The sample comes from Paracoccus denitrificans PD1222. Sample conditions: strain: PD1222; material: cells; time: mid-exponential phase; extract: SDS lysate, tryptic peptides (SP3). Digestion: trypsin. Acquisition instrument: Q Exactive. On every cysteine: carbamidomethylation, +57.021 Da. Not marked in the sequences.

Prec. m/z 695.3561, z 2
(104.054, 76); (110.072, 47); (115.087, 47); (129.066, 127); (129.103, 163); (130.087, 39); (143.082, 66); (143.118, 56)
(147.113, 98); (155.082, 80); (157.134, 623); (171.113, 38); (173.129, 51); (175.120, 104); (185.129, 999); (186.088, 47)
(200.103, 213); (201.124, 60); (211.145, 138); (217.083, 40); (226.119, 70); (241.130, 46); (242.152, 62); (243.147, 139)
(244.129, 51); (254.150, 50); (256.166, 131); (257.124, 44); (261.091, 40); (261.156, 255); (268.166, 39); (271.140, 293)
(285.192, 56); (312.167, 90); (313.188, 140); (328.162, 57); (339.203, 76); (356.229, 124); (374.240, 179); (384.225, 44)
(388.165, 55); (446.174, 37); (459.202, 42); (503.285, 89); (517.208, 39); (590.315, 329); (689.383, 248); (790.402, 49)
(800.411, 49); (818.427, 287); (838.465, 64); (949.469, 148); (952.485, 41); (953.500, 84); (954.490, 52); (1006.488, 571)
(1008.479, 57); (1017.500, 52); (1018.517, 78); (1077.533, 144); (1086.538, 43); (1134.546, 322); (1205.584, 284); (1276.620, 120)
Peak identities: {"104.054": "imm(M)", "115.087": "internal AA-CO", "129.066": "internal AG", "129.103": "y1-H2O+", "130.087": "y1-NH3+", "143.082": "internal AA", "147.113": "y1+", "157.134": "a2+", "185.129": "b2+", "186.088": "internal GAG", "200.103": "internal AAG", "217.083": "internal SE", "243.147": "y2-H2O+", "244.129": "y2-NH3+", "256.166": "b3+", "257.124": "internal AGAG", "261.091": "internal ME", "261.156": "y2+", "271.140": "internal AAGA", "285.192": "a4+", "313.188": "b4+", "356.229": "y3-H2O+", "374.240": "y3+", "384.225": "b5+", "503.285": "y4+", "590.315": "y5+", "689.383": "y6+", "818.427": "y7+", "949.469": "y8+", "1006.488": "y9+", "1077.533": "y10+", "1134.546": "y11+", "1205.584": "y12+", "1276.620": "y13+"}
Leading candidate: IAAGAGMEVSELNK
Certainty: 0.99
Modifications: none | Elemental formula: C58H100N16O21S | Error: +0.5 ppm | Bond coverage: 13 of 13 | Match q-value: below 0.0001 | Protein match: Signal recognition particle protein (ffh, A1B8V0) | Observed mass: 1388.698 Da